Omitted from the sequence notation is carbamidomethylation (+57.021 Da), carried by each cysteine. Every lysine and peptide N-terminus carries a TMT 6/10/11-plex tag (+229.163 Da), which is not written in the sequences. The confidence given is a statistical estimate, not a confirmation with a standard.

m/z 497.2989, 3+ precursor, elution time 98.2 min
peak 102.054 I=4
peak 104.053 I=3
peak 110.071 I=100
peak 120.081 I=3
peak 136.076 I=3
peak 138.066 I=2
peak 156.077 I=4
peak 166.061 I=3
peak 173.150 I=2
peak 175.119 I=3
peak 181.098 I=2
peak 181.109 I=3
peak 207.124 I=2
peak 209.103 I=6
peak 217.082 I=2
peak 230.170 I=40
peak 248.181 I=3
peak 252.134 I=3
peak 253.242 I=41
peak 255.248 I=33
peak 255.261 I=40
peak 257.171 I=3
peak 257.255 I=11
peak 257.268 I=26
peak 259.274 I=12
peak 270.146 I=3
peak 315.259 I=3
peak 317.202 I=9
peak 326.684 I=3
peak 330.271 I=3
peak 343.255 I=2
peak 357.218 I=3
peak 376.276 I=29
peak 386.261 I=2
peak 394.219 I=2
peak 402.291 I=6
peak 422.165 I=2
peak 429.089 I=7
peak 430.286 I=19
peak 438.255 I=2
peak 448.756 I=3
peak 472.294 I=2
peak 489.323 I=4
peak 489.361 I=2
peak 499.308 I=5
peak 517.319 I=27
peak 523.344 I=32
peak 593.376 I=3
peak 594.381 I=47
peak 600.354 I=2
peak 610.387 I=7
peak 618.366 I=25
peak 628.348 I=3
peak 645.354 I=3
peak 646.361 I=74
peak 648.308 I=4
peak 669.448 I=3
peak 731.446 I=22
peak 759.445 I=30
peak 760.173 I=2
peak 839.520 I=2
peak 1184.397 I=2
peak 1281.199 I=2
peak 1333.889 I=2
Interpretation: SLSELHAFK (99%)
Chemical formula: C63[13C]8H114N14[15N]2O18 | Precursor error: +2.9 ppm | Intensity explained: 65% | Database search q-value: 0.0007 | Protein match: Hemoglobin subunit alpha-B-like (A0A3Q2FW46) | Species: Cyprinodon variegatus | Neutral mass: 1488.875 Da | Residues the ladder does not order: none
Fragment ions:
y1	376.276
y2	523.344
y3	594.381
y4	731.446
b1	317.202
b2	430.286
b3	517.319
b4	646.361
b5	759.445
b6++	448.756
b3-H2O	499.308
b4-H2O	628.348
a2	402.291
a3	489.323
a4	618.366
int(HA-CO)	181.109
int(HA)	209.103
int(SE)	217.082
imm. E	102.054
imm. H	110.071
imm. F	120.081
cleaved tag	230.170

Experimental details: The sample analysed here came from Cyprinodon variegatus. Sample conditions: run type: fraction series; material: liver; sex: male; TMT mix: 5 ethinyl estradiol 100 ng/L pools and 5 solvent control (DMSO) pools; time: 7 days exposure. Protein cleavage by trypsin. Recorded on LTQ Orbitrap Elite.